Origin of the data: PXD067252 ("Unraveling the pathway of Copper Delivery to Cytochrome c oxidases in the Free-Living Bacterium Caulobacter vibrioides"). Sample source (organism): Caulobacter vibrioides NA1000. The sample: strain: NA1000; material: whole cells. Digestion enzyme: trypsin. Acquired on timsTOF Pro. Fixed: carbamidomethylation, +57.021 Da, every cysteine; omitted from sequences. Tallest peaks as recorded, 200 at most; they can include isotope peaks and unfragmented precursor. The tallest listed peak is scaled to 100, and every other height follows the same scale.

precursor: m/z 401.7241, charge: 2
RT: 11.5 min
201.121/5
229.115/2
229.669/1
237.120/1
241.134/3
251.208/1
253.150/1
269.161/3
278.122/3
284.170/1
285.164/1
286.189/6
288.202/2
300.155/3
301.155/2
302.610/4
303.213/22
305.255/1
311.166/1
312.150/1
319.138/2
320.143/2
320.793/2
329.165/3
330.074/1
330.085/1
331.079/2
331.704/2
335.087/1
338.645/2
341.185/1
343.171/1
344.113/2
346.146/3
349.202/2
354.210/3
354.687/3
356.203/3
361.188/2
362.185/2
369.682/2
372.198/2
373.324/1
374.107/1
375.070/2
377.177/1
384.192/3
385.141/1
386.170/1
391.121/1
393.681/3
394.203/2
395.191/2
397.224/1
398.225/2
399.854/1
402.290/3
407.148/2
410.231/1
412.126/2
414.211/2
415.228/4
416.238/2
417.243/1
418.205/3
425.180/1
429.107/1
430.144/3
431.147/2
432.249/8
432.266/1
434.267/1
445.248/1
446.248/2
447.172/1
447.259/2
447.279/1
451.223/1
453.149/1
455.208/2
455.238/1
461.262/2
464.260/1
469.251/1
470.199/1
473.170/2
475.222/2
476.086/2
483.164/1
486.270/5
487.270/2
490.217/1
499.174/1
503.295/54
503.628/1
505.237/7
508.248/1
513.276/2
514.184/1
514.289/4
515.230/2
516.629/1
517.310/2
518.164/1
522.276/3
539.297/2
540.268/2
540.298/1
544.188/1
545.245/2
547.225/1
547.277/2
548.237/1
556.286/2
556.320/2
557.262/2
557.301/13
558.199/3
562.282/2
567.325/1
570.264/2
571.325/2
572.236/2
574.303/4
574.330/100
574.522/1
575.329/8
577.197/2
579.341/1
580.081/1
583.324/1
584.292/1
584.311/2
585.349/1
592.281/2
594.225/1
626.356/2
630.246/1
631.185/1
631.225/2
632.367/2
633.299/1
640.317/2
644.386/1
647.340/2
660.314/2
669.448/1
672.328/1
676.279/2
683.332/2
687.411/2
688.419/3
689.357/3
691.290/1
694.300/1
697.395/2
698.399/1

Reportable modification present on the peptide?
No, there is none to report.

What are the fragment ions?
303.213 [y2 +KR] | 432.249 [y3 +E] | 503.295 [y4 +A] | 574.330 [y5 +A] | 687.411 [y6 +L] | 229.115 [b2 +DL] | 300.155 [b3 +A] | 286.189 [y2-NH3] | 415.228 [y3-NH3] | 486.270 [y4-NH3] | 556.320 [y5-H2O] | 557.301 [y5-NH3] | 201.121 [a2] | 487.270 [y4-NH3 isotope] | 575.329 [y5 isotope]

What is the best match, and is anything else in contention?
DLAAEKR (confidence 0.95)

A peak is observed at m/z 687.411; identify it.
The peak at m/z 687.411 comes from y6, that is, the last 6 residues (LAAEKR), charge 1+.

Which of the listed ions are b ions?
b2 and b3.